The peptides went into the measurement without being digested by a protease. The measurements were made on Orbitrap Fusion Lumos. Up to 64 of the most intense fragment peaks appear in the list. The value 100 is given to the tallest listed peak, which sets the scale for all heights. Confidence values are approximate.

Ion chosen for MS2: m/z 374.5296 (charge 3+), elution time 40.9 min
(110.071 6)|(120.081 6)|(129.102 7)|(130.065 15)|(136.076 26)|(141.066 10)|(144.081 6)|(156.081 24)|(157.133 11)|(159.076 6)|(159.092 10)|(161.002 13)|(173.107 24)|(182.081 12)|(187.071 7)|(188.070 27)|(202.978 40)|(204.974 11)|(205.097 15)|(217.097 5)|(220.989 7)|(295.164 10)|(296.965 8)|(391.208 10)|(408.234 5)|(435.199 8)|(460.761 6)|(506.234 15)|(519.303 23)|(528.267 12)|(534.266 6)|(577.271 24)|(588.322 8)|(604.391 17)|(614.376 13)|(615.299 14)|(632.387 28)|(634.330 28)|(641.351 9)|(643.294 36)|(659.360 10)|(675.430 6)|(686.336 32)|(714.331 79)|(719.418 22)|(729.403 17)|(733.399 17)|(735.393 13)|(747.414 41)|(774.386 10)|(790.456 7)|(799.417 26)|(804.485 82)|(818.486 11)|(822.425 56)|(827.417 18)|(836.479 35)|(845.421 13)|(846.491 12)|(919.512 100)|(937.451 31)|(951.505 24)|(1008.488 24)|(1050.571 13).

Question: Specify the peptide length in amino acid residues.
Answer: Its length is 9 residues.

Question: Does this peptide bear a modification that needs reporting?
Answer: Modifications to report: none.

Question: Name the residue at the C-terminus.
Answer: Tyrosine, symbol Y.

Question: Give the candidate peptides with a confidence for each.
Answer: LADSFRHLY (99%)

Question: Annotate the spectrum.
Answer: [(182.081, "y1"), (295.164, "y2"), (588.322, "y4"), (735.393, "y5"), (822.425, "y6"), (937.451, "y7"), (1008.488, "y8"), (827.417, "b7"), (157.133, "a2"), (799.417, "a7"), (110.071, "immonium H"), (120.081, "immonium F"), (136.076, "immonium Y")]

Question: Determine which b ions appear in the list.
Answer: b7.

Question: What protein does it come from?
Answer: DNA repair nuclease/redox regulator APEX1 (APEX1, P27695), residues 249 to 257.

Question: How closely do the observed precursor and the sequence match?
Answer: The mass error is +0.4 ppm, as the calculated m/z is 374.5295.